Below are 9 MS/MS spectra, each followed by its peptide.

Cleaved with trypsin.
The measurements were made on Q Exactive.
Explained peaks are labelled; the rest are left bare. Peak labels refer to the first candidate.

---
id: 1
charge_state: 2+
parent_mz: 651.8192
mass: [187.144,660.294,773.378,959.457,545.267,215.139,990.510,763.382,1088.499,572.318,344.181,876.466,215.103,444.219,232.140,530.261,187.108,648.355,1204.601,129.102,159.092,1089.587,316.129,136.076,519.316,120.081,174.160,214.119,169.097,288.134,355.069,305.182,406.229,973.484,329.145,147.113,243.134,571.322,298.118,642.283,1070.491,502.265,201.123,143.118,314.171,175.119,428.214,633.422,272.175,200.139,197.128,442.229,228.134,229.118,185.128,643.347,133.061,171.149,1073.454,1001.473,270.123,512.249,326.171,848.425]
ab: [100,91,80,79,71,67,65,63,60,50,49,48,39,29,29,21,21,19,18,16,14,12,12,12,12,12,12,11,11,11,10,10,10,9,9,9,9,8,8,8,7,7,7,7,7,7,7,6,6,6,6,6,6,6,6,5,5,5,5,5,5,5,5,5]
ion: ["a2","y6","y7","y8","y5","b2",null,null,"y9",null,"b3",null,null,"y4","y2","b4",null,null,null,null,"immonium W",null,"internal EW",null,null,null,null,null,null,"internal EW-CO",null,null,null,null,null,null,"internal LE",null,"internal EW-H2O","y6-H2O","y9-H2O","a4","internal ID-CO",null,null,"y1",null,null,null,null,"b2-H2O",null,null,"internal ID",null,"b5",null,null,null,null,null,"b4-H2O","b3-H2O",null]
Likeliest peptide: TLEWIDTPDGR (prob. 0.99)
Molecular formula: C57H87N15O20

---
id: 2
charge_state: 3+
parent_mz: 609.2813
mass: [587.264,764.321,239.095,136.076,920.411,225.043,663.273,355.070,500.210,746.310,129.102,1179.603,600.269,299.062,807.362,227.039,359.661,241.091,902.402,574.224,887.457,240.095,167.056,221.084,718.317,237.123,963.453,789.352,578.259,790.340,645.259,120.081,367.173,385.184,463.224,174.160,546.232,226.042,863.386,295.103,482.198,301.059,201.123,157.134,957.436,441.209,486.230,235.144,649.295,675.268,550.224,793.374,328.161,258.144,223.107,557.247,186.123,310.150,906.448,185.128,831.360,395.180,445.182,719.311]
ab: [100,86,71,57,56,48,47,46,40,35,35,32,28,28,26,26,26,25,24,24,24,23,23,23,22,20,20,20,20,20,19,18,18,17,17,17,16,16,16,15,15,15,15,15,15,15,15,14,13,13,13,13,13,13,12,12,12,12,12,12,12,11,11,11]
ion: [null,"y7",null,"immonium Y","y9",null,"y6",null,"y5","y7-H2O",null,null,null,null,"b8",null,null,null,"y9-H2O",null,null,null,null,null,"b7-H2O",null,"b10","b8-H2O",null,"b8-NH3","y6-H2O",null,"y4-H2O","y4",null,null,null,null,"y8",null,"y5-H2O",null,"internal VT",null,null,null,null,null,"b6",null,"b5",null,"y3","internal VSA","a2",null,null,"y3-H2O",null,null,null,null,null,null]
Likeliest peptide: YSQGNVSAVGVTYDGHTA (prob. 0.99)
Molecular formula: C78H116N22O29

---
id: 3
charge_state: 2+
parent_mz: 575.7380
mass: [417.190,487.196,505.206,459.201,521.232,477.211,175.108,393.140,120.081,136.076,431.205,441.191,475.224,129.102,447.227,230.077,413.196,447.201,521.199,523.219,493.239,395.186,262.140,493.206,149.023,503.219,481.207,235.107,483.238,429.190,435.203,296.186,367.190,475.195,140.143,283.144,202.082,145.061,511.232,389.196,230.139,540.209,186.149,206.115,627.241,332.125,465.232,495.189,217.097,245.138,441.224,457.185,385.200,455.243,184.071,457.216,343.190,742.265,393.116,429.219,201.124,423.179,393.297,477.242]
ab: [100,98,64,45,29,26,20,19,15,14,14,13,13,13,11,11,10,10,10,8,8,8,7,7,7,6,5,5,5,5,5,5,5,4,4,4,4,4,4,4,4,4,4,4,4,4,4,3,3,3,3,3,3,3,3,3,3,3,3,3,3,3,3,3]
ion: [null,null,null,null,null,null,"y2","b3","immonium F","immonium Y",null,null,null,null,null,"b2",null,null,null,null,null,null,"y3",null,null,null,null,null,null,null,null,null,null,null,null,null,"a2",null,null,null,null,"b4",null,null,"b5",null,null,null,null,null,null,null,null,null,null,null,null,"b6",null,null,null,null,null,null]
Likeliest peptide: NDYFSDFSGV (prob. 0.90)
Molecular formula: C52H67N11O19

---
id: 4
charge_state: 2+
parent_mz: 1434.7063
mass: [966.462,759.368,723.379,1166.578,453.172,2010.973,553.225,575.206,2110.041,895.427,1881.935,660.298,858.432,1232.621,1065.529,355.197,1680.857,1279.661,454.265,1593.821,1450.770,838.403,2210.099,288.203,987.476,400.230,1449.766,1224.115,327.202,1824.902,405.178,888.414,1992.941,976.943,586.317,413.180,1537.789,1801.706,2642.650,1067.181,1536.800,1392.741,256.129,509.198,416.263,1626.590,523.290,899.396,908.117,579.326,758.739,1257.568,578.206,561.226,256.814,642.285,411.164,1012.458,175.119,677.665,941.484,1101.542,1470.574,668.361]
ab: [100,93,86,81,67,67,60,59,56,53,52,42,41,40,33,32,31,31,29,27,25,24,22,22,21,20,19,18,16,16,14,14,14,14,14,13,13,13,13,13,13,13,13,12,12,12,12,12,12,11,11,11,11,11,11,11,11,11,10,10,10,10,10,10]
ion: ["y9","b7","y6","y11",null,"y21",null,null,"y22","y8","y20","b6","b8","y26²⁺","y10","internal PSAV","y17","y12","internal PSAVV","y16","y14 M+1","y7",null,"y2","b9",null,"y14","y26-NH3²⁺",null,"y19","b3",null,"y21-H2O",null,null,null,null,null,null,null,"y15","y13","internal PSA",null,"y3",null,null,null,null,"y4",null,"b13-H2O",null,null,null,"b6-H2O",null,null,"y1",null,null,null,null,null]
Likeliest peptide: VDW[Trp->Kynurenin]PSAVVEGGSSGSGLLTVAGDGSYQLR (prob. 0.85)
Molecular formula: C123H194N34O45

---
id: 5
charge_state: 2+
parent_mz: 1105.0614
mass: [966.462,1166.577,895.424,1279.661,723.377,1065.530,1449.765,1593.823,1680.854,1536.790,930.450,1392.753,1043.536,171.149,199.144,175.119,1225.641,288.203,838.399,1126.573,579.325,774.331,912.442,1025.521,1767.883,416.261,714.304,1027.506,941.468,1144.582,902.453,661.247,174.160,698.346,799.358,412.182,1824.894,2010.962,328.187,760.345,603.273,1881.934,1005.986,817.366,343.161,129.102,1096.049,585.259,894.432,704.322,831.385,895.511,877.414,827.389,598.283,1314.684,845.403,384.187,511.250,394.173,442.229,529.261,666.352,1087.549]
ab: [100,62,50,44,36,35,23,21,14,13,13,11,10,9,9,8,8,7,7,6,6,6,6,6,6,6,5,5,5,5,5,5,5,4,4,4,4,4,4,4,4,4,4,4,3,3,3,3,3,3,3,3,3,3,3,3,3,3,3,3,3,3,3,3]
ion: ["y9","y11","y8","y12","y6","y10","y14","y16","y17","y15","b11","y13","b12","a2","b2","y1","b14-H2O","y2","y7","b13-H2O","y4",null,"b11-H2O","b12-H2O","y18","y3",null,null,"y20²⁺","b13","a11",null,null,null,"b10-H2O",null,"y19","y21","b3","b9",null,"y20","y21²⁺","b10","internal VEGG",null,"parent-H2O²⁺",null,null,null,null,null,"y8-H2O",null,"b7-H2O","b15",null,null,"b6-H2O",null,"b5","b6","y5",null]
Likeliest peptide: VVEGGSSGSGLLTVAGDGSYQLR (prob. 0.99)
Molecular formula: C93H153N27O35

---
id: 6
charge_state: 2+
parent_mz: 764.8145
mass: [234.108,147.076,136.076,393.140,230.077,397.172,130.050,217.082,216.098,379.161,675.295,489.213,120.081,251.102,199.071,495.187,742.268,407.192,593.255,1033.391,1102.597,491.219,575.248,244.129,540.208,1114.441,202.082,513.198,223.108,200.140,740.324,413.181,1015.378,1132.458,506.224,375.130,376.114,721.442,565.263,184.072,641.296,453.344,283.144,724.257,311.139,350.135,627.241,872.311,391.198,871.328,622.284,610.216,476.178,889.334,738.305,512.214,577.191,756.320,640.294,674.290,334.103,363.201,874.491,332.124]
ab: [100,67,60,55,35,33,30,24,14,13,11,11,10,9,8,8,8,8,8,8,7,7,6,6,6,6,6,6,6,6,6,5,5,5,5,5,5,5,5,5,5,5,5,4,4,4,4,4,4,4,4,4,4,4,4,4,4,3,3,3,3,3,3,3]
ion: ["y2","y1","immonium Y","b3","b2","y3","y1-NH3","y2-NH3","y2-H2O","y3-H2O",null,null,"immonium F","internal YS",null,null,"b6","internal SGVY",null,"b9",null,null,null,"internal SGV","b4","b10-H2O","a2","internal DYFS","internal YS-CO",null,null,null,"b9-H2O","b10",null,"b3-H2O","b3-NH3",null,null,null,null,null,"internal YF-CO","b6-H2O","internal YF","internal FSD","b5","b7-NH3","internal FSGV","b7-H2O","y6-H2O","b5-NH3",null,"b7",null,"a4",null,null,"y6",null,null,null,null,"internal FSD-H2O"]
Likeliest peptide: NDYFSDFSGVYSQ (prob. 0.99)
Molecular formula: C69H89N15O25

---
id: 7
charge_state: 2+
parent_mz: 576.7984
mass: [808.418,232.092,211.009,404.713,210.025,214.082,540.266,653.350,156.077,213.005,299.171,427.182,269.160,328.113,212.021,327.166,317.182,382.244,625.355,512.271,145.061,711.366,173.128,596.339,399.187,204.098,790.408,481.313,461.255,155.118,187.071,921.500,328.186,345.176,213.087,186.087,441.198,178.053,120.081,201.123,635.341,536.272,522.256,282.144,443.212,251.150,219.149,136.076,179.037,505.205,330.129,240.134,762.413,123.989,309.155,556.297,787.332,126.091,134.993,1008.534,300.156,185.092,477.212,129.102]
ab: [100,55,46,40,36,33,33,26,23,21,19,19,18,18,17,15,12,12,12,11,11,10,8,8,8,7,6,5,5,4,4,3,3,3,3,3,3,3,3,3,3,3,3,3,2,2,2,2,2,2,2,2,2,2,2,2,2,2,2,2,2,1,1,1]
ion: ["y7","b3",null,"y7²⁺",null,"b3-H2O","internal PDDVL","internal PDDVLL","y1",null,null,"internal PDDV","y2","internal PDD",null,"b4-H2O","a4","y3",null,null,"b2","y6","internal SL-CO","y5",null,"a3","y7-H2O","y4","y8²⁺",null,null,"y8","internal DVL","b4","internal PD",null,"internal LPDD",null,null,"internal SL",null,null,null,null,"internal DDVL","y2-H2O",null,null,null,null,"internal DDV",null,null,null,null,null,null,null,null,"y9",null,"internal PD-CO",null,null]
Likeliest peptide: SGSLPDDVLLH (prob. 0.99)
Molecular formula: C50H81N13O18

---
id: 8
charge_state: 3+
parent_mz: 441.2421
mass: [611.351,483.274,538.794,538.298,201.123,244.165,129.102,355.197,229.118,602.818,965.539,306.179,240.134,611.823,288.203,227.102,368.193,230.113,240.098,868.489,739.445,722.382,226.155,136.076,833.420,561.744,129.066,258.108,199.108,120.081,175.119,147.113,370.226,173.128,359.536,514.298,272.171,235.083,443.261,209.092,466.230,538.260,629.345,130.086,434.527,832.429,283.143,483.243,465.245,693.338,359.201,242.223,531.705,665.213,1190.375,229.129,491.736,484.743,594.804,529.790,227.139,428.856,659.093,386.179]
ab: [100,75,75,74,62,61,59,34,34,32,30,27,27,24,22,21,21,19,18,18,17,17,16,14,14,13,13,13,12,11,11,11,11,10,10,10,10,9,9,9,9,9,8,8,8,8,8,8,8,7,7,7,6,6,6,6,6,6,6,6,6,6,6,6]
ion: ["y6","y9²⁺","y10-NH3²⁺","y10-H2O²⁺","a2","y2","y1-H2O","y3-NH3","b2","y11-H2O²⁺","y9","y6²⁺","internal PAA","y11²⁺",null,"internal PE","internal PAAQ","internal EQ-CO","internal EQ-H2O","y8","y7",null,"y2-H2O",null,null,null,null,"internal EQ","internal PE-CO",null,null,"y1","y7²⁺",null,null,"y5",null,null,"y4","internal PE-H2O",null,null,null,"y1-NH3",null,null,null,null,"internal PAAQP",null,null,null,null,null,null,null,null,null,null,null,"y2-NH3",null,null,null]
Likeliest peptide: VEQPEKPAAQPK (prob. 0.99)
Molecular formula: C58H96N16O19

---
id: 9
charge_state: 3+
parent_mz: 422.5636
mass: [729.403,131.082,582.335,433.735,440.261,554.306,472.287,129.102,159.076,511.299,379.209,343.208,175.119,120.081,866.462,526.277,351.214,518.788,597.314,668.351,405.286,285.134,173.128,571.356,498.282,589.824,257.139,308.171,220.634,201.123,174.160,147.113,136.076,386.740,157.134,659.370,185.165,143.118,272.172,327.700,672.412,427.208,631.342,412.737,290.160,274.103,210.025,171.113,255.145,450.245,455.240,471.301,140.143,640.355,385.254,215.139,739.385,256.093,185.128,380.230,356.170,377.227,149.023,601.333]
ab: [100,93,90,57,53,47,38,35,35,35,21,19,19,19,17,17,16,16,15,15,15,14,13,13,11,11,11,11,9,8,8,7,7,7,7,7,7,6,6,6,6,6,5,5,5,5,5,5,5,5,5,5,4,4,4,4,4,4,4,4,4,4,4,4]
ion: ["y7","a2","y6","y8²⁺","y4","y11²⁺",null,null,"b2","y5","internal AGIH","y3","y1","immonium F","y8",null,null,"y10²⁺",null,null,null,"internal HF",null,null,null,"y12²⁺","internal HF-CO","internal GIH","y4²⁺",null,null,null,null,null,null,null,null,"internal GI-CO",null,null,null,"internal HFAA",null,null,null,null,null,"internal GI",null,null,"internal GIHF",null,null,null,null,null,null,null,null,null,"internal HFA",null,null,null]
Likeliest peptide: SAAGIHFAAPPAR (prob. 0.98)
Molecular formula: C57H88N18O15